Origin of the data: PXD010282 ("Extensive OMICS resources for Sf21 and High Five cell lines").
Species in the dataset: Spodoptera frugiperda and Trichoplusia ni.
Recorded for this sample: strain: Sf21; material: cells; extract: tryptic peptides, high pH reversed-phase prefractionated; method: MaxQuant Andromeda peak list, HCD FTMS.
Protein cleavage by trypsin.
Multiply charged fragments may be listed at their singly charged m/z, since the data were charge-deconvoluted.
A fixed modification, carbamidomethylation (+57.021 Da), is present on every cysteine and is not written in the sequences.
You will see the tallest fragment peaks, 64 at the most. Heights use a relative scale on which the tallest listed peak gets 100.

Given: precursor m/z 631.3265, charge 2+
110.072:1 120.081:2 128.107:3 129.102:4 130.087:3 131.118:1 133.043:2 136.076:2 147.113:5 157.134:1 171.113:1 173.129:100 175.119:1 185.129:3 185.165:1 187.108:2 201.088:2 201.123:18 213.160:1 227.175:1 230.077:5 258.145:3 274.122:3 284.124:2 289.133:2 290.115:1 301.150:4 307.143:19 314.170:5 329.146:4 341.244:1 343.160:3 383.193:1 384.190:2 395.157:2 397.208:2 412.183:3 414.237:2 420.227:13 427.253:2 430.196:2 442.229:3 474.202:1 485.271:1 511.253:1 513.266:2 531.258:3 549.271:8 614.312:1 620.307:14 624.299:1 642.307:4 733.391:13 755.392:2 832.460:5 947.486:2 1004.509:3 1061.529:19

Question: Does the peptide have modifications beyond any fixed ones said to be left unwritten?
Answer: No, none to report.

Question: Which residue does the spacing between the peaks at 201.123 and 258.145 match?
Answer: The two peaks differ by 57.022; this matches glycine (G), residue mass 57.021.

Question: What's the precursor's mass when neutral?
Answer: The m/z less the proton mass (1.00728), all multiplied by 2, is 1260.638 Da.

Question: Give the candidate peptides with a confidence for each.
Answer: SLGGDVLAELCK
Confidence: 99%

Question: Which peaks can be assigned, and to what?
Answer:
  147.113 y1
  307.143 y2
  420.227 y3
  549.271 y4
  620.307 y5
  733.391 y6
  832.460 y7
  947.486 y8
  1004.509 y9
  1061.529 y10
  201.123 b2
  258.145 b3
  430.196 b5
  129.102 y1-H2O
  130.087 y1-NH3
  289.133 y2-H2O
  290.115 y2-NH3
  531.258 y4-H2O
  412.183 b5-H2O
  511.253 b6-H2O
  173.129 a2
  157.134 LA-CO internal
  171.113 LG internal
  185.129 LA internal
  185.165 VL-CO internal
  201.088 AE internal
  213.160 VL internal
  230.077 GGD internal
  274.122 LC internal
  314.170 LAE internal
  329.146 GGDV internal
  343.160 LGGD internal
  427.253 LAEL internal
  474.202 AELC internal
  133.043 immonium C(cam)

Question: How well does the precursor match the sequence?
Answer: The expected m/z is 631.3265, making the error 0.0 ppm.

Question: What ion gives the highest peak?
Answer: The ion a2 accounts for m/z 173.129: the first 2 residues (SL), charge 1+, minus CO.